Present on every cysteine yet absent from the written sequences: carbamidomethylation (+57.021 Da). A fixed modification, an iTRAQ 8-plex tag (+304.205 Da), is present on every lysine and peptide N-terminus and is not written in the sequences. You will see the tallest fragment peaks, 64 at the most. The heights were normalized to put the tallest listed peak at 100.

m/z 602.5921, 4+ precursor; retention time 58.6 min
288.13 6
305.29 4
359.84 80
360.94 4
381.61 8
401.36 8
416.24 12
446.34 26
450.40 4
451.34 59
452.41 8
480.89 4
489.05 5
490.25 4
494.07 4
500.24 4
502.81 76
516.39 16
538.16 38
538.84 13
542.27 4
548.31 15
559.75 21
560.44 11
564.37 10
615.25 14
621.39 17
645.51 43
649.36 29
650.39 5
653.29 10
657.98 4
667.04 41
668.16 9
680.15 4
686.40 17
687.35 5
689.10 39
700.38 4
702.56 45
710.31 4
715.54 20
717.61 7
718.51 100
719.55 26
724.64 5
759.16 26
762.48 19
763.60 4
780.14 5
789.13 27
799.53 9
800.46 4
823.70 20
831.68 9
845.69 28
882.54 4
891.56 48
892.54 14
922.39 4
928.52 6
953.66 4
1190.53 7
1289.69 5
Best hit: SEGALELADVSAELPGLK (0.99)
Modifications: only the fixed ones
Matched intensity: 77%
Bond coverage: 13 of 17
From protein: tRNA (cytosine(34)-C(5))-methyltransferase (Nsun2, D4A3S8)
Precursor neutral mass: 2406.339 Da
Identified fragments: 718.51 = y4, 359.84 = y4++, 502.81 = b7++, 451.34 = y1, 891.56 = b6, 702.56 = y11++, 645.51 = b10++, 667.04 = y10++, 689.10 = b11++, 649.36 = b4, 845.69 = b14++, 789.13 = b13++, 719.55 = y4 iso1, 759.16 = y12++, 446.34 = b6++, 823.70 = y13++, 715.54 = b12-H2O++, 762.48 = b5, 621.39 = y3 or a4, 516.39 = y7++, 892.54 = b6 iso1, 416.24 = y5++, 564.37 = y2, 831.68 = y5, 452.41 = y1 iso1, 1190.53 = b9, 1289.69 = b10, 650.39 = b4 iso1, 724.64 = b12++, 657.98 = y10-H2O++, 480.89 = y6++, 763.60 = b5 iso1

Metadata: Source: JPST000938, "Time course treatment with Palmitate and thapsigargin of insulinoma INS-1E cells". This sample is of Rattus rattus origin. Sample details: material: INS-1E insulinoma cells; strain: INS-1E. Digestion protease: trypsin. Instrument and fragmentation method: LTQ Orbitrap Velos, CID. Fragments were measured at unit resolution, so match them within 0.5 m/z.